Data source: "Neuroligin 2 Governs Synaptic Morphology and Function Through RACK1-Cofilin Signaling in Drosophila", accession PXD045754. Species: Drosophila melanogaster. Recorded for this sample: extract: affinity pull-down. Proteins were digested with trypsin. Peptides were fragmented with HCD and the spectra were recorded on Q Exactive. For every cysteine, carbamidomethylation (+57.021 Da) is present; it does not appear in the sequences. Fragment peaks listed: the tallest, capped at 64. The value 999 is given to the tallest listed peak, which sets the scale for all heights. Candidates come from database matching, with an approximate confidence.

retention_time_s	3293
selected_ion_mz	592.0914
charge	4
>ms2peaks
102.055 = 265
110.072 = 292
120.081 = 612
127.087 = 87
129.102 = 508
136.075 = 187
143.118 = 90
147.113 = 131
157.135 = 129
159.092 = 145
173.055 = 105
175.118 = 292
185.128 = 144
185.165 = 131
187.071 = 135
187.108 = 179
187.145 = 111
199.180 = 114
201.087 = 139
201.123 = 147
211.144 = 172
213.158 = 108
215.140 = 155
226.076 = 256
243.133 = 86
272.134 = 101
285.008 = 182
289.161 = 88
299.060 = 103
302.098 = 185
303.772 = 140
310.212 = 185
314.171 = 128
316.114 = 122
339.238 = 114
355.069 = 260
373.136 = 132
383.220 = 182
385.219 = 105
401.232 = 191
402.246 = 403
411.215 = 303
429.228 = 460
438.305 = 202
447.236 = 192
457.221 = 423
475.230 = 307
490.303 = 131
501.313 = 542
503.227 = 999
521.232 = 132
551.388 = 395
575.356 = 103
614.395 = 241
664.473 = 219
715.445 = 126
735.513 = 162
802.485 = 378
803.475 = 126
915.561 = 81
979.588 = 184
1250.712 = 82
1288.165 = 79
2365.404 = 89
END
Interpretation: KPLVIIAEDIDGEALSTLVVNR - 85%
PTMs: none; Molecular formula: C105H181N27O34; Calculated mass: 2364.3264 Da; Precursor error: +4.3 ppm; Intensity explained: 17%; Cleavages seen: 8 of 21; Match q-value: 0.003; From protein: Heat shock protein 60A (Hsp60A, O02649); Taxon: Drosophila melanogaster
Fragment matches: [(175.118, "y1"), (289.161, "y2"), (339.238, "b3"), (438.305, "b4"), (551.388, "b5"), (664.473, "b6"), (735.513, "b7"), (979.588, "b9"), (272.134, "y2-NH3"), (211.144, "b4-NH3 2+"), (102.055, "imm. E")]